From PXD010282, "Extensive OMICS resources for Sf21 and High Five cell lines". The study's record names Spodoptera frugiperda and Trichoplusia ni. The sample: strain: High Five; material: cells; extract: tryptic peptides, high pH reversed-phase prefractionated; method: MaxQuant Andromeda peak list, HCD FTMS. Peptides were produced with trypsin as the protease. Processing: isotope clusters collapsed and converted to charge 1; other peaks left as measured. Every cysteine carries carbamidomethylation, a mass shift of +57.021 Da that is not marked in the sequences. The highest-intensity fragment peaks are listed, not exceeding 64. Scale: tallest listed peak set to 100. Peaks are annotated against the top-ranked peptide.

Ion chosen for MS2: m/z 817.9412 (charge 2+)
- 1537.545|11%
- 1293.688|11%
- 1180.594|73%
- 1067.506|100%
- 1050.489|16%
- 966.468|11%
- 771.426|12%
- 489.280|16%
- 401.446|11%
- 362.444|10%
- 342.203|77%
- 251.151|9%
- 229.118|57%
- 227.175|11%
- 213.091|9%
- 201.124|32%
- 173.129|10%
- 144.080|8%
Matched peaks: 489.280 y4; 966.468 y8; 1067.506 y9; 1180.594 y10; 1293.688 y11; 229.118 b2; 342.203 b3; 1050.489 y9-17; 201.124 a2; 227.175 int. LL
Rank 1: DLLLLTNTFDNTVR
P(correct): 90%
Other contenders: none close
Mass error: +0.2 ppm; Matched intensity: 84%; Bonds covered: 6 of 13; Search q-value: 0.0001; Precursor neutral mass: 1633.868 Da